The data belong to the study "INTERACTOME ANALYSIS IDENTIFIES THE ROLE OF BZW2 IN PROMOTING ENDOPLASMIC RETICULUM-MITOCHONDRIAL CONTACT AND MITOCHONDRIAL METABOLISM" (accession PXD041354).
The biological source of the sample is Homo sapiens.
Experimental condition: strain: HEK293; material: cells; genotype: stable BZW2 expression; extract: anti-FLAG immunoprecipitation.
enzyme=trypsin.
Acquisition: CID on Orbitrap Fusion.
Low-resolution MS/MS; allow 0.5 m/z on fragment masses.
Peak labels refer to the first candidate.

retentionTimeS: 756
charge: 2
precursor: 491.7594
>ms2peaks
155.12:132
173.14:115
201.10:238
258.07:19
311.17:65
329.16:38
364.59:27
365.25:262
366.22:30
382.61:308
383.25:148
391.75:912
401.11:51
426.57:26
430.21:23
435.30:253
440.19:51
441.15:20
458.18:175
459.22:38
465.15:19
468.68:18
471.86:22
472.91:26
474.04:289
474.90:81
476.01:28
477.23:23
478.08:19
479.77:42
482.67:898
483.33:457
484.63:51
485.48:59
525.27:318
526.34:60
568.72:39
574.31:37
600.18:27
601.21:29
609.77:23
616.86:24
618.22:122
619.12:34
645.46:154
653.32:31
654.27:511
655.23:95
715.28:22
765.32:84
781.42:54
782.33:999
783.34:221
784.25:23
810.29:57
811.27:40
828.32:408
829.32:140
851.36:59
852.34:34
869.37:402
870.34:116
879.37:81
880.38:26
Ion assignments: y1 (155.12), y3 (365.25), y4 (525.27), y5 (654.27), y6 (782.33), y6(2+) (391.75), y7 (869.37), y7(2+) (435.30), b2 (201.10), b3 (329.16), b4 (458.18), b5 (618.22), b6 (715.28), b7 (828.32), y6-NH3 (765.32), y7-H2O (851.36), b3-H2O (311.17), b4-H2O (440.19), b5-H2O (600.18), b5-NH3 (601.21), b7-H2O (810.29), a2 (173.14), a4 (430.21), parent-H2O(2+) (482.67), y3 iso1 (366.22), b4 iso1 (459.22), y4 iso1 (526.34), b5 iso1 (619.12), y5 iso1 (655.23), y6 iso1 (783.34), b7 iso1 (829.32), y7 iso1 (870.34)
ID: LSQEC(cam)PIK(+8)
Certainty: very high, 99%
Theoretical neutral mass: 981.5045 Da; Mass error: -0.2 ppm; Bonds covered: 7 of 7; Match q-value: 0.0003; Source protein: eIF5-mimic protein 1 (BZW2, Q9Y6E2); Protein's organism: Homo sapiens; Precursor neutral mass: 981.504 Da